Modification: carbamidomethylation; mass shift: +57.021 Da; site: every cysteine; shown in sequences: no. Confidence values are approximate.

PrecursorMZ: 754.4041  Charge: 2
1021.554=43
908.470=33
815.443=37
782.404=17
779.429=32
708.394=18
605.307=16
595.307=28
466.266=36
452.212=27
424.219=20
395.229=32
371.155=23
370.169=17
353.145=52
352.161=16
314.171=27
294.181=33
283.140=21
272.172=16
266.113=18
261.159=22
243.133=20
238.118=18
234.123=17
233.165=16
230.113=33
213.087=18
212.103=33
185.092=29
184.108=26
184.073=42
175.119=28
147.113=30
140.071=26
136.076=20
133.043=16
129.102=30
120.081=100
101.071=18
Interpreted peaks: y1+ 147.113, y2+ 294.181, y3+ 395.229, y4+ 466.266, y5+ 595.307, y6+ 708.394, y7+ 779.429, y8+ 908.470, y9+ 1021.554, b2+ 230.113, y1-H2O+ 129.102, b2-H2O+ 212.103, b2-NH3+ 213.087, b3-H2O+ 283.140, b4-H2O+ 370.169, b4-NH3+ 371.155, b8-H2O+ 782.404, a1+ 101.071, int LE 243.133, int LEA 314.171, imm. F 120.081
Top candidate: QTASVLEAIEATFK (confidence 99%)
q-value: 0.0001; Protein: Ribosomal RNA-processing protein 12 (NCU01675, Q1K5H7); Residues: 24-37; Precursor neutral mass: 1506.794 Da; Order not fixed by the main ion series: Q1-T2, A3-V5

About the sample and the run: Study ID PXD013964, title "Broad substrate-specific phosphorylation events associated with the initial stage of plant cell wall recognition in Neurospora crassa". Origin (species): Neurospora crassa. Experimental condition: strain: FGSC 2489; genotype: wild type; medium: Vogel's salts, pre-grown on 2% sucrose; treatment: glucomannodextrins; dose: 2 mM; time: 2 minute. Digested with trypsin. Recorded on Q Exactive.